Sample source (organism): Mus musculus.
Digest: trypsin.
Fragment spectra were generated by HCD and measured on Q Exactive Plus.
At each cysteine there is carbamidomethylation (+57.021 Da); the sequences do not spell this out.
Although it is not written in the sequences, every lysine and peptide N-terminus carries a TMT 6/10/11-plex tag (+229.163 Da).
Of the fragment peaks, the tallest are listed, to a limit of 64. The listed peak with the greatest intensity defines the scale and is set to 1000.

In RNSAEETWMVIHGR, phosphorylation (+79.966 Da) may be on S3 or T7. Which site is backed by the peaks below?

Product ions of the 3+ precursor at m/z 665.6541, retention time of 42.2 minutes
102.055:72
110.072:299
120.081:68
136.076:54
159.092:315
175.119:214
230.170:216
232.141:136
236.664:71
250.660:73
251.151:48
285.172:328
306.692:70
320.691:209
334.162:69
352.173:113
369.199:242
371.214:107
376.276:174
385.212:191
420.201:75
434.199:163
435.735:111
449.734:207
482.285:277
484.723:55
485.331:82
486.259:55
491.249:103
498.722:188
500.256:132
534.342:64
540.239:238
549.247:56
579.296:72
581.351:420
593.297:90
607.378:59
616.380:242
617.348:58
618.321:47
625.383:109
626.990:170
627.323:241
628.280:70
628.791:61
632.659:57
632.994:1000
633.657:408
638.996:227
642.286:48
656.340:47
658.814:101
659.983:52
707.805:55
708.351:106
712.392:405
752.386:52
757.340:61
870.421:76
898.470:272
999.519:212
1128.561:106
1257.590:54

On the basis of b5++ at 434.199, b6++ at 498.722 and y9 at 1128.561, the site that fits is S3, not T7. The residue carrying it is S3: RNS[Phospho]AEETWMVIHGR.

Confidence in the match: firm
Fragment assignments:
102.055	Imm-E
110.072	Imm-H
159.092	Imm-W
175.119	y1
230.170	cleaved tag
232.141	y2
250.660	b2++
251.151	int IH
285.172	b3-H3PO4++
320.691	b4-H3PO4++
334.162	b3++
352.173	y3-NH3
369.199	y3
385.212	b5-H3PO4++
434.199	b5++
482.285	y4
498.722	b6++
540.239	b7-H2O++
549.247	b7++
581.351	y5
593.297	b8-H3PO4++
632.994	precursor-H3PO4+++
642.286	b8++
658.814	b9-H3PO4++
659.983	precursor-NH3+++
707.805	b9++
708.351	b10-H3PO4++
712.392	y6
757.340	b10++
898.470	y7
999.519	y8
1128.561	y9